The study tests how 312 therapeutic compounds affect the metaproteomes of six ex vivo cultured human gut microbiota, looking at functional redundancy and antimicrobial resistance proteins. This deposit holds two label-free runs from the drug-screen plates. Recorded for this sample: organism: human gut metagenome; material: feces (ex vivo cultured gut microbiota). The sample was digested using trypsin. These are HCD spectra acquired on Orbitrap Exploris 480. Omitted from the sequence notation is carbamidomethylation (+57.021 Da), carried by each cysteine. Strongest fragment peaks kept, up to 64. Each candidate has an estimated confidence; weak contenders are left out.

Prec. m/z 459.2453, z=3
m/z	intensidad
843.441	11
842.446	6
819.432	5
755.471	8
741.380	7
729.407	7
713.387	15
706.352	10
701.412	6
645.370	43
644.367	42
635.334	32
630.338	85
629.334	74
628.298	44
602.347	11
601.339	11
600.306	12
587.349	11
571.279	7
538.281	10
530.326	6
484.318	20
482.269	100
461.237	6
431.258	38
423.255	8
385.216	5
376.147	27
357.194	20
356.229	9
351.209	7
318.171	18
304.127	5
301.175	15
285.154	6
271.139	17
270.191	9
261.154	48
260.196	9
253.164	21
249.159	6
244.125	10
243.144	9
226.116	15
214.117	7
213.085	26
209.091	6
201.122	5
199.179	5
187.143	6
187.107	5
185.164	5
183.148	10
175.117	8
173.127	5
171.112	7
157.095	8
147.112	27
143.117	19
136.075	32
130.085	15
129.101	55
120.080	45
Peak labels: 147.11: y1, 260.20: y2, 423.26: y3, 538.28: y4, 635.33: y5, 318.17: y5++, 385.22: b3, 571.28: b5, 628.30: b6, 741.38: b7, 129.10: y1-H2O, 130.09: y1-NH3, 201.12: a2, 600.31: a6, 713.39: a7, 136.08: Imm-Y
Sequence: LDRGEGLPDYIK (confident)
Modified residues: none; Share of listed intensity explained: 26%; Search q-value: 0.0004; Order not shown by the fragments: L1-R3, G4-E5
Looks chimeric with: IRPDFVGGVGINK (3+, m/z 457.93): 261.15: y2, 270.19: b2, 431.26: y4, 482.27: b4, 530.33: y5, 587.35: y6, 629.33: b5, 644.37: y7, 842.45: b8